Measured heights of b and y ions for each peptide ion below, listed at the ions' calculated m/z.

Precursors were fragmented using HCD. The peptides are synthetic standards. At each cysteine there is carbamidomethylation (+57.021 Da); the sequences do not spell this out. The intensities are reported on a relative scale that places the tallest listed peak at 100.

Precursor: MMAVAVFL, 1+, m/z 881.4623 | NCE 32
263.088	50	b2
279.170	24	y2
334.125	100	b3
378.239	1	y3
433.194	40	b4
504.231	40	b5
603.299	6	b6

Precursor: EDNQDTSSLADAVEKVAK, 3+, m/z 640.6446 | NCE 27
147.113	17	y1
218.150	5	y2
245.077	9	b2
372.734	6	y7 2+
430.248	11	y8 2+
445.313	5	y4
465.766	15	y9 2+
522.308	11	y10 2+
565.824	26	y11 2+
574.356	9	y5
609.340	41	y12 2+
659.864	50	y13 2+
673.424	7	y6
717.378	100	y14 2+
744.461	9	y7
781.407	25	y15 2+
838.429	27	y16 2+
859.488	17	y8
895.942	6	y17 2+
930.525	19	y9
1043.609	3	y10
1130.642	3	y11

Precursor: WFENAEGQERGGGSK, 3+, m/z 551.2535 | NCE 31
147.113	10	y1
334.155	12	b2
438.220	12	y9 2+
502.741	23	y10 2+
538.260	26	y11 2+
561.310	4	y6
595.281	42	y12 2+
659.803	100	y13 2+
690.353	6	y7
733.337	89	y14 2+
753.324	4	b14 2+
875.433	16	y9
1004.476	9	y10

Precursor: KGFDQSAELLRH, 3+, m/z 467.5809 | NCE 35
156.077	58	y1
156.593	2	y2 2+
186.124	5	b2
213.135	6	y3 2+
269.677	22	y4 2+
288.642	6	b5 2+
312.178	35	y2
332.158	4	b6 2+
333.192	12	b3
334.198	8	y5 2+
369.716	6	y6 2+
413.233	3	y7 2+
425.262	91	y3
432.198	3	b8 2+
448.219	43	b4
477.262	2	y8 2+
534.775	3	y9 2+
538.346	100	y4
576.278	25	b5
608.309	3	y10 2+
623.333	6	b11 2+
636.820	5	y11 2+
663.310	30	b6
667.389	93	y5
734.347	18	b7
738.426	35	y6
825.458	22	y7
863.389	13	b8
953.516	3	y8
976.473	2	b9
1068.543	4	y9
1089.557	1	b10

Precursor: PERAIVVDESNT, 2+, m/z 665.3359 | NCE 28
120.066	9	y1
227.103	3	b2
234.108	36	y2
321.140	17	y3
333.700	6	b6 2+
383.204	3	b3
440.748	42	b8 2+
450.183	6	y4
454.241	6	b4
505.269	40	b9 2+
548.785	36	b10 2+
565.210	9	y5
567.325	42	b5
605.807	28	b11 2+
616.810	2	y11 2+
664.278	8	y6
666.393	74	b6
763.347	5	y7
765.462	100	b7
880.489	63	b8
1009.531	66	b9
1096.563	61	b10
1103.569	2	y10
1210.606	10	b11
1232.612	2	y11

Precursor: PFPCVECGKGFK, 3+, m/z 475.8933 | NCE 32
147.113	11	y1
245.128	27	b2
294.181	5	y2
342.181	1	b3
348.679	3	y6 2+
351.203	15	y3
462.734	3	y8 2+
479.298	4	y4
502.212	8	b4
536.319	12	y5
542.749	23	y9 2+
591.276	100	y10 2+
601.280	4	b5
664.810	9	y11 2+
696.350	23	y6
730.323	1	b6
825.392	27	y7
924.461	32	y8
1084.491	25	y9
1181.544	1	y10

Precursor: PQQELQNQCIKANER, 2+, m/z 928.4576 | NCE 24
175.119	16	y1
226.119	24	b2
418.204	17	y3
483.220	29	b4
489.242	94	y4
596.304	22	b5
617.337	59	y5
724.362	27	b6
815.902	100	y13 2+
879.931	24	y14 2+
890.451	23	y7
1018.510	18	y8
1132.553	49	y9
1260.611	55	y10
1373.695	21	y11

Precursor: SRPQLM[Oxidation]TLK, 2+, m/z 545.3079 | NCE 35
147.113	100	y1
244.140	39	b2
260.197	35	y2
291.672	12	b5 2+
361.245	16	y3
365.189	43	b6 2+
415.713	29	b7 2+
423.741	17	y7 2+
469.252	19	b4
508.280	8	y4
582.336	29	b5
729.371	22	b6
830.419	45	b7
846.475	23	y7
943.503	26	b8

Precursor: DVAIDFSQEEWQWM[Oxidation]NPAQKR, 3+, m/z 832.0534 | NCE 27
175.119	4	y1
215.103	46	b2
286.140	61	b3
399.224	6	b4
514.251	3	b5
587.793	3	y9 2+
599.362	6	y5
680.833	4	y10 2+
713.405	5	y6
745.354	8	y11 2+
809.875	8	y12 2+
860.441	4	y7
873.904	10	y13 2+
917.420	33	y14 2+
990.955	28	y15 2+
1046.520	4	y8
1048.468	100	y16 2+
1105.010	31	y17 2+
1140.529	35	y18 2+
1174.579	4	y9
1360.658	4	y10

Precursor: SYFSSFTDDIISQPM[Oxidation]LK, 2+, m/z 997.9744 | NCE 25
147.113	4	y1
251.103	28	b2
260.197	3	y2
398.171	16	b3
407.232	2	y3
485.203	7	b4
504.285	100	y4
572.235	4	b5
632.344	12	y5
719.304	4	b6
719.376	57	y6
755.877	1	y13 2+
799.393	1	y14 2+
820.351	3	b7
832.460	31	y7
872.927	7	y15 2+
935.378	2	b8
945.544	9	y8
1050.405	7	b9
1060.571	10	y9
1163.489	10	b10
1175.598	20	y10
1276.645	31	y11
1363.605	2	b12
1423.714	15	y12
1491.664	3	b13
1510.746	12	y13
1597.778	11	y14
1744.846	3	y15

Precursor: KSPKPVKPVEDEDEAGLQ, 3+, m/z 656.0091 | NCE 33
147.076	100	y1
157.097	1	b3 2+
216.134	3	b2
260.160	11	y2
313.187	4	b3
317.182	2	y3
383.253	1	b7 2+
388.219	1	y4
431.779	1	b8 2+
441.282	4	b4
481.313	1	b9 2+
538.335	1	b5
545.835	1	b10 2+
603.348	1	b11 2+
637.403	3	b6
667.869	1	b12 2+
725.383	4	b13 2+
789.904	7	b14 2+
825.423	3	b15 2+
853.933	15	b16 2+
910.475	5	b17 2+
961.619	1	b9
1090.662	1	b10

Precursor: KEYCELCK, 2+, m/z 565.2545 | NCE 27
147.113	21	y1
258.145	9	b2
307.143	36	y2
412.186	1	b6 2+
420.228	17	y3
421.208	7	b3
436.686	2	y6 2+
549.270	9	y4
581.239	3	b4
709.301	23	y5
710.281	17	b5
823.365	23	b6
872.364	85	y6
983.396	29	b7
1001.407	100	y7

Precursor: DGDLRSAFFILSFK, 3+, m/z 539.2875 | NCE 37
147.113	60	y1
173.056	18	b2
288.083	13	b3
294.181	52	y2
358.172	4	b7 2+
381.213	81	y3
494.297	100	y4
557.268	14	b5
607.381	61	y5
644.300	13	b6
664.890	23	y11 2+
715.337	64	b7
722.403	22	y12 2+
750.914	6	y13 2+
754.450	36	y6
862.405	72	b8
1009.474	36	b9
1122.558	6	b10

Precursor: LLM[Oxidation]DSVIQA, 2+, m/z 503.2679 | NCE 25
218.114	54	y2
227.175	11	b2
331.198	7	y3
489.238	14	b4
576.270	13	b5
675.338	100	b6
788.422	46	b7